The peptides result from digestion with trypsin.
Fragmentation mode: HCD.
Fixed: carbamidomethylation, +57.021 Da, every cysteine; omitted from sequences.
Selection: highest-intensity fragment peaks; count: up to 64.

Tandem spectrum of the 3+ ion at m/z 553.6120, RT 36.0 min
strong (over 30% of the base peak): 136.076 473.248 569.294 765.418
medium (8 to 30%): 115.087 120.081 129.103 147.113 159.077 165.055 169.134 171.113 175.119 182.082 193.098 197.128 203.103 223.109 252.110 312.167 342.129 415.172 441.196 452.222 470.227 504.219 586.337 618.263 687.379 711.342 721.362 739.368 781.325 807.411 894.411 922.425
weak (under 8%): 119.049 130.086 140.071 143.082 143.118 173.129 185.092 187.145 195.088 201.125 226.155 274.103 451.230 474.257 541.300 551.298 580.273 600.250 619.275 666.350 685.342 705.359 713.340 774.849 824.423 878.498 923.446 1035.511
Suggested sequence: KPEDVPVLYNHGGAY
Reliability: very high
Not ruled out: none in contention
Modified residues: none
Theoretical neutral mass: 1657.8100 Da
Precursor mass error: +2.5 ppm
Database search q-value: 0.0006
Neutral mass: 1657.814 Da
Specificity: one end was not made by the enzyme
Annotation: Imm-Y at 136.076 | internal-VP-CO at 169.134 | y_1 at 182.082 | internal-HG at 195.088 | internal-VP at 197.128 | b_2 at 226.155 | internal-NH at 252.110 | internal-PED at 342.129 | internal-YNH at 415.172 | internal-PEDV at 441.196 | b_4 at 470.227 | y_5 at 504.219 | a_5 at 541.300 | b_5 at 569.294 | y_6 at 618.263 | b_6 at 666.350 | b_14^2 at 739.368 | b_7 at 765.418 | y_7 at 781.325 | b_8 at 878.498 | y_8 at 894.411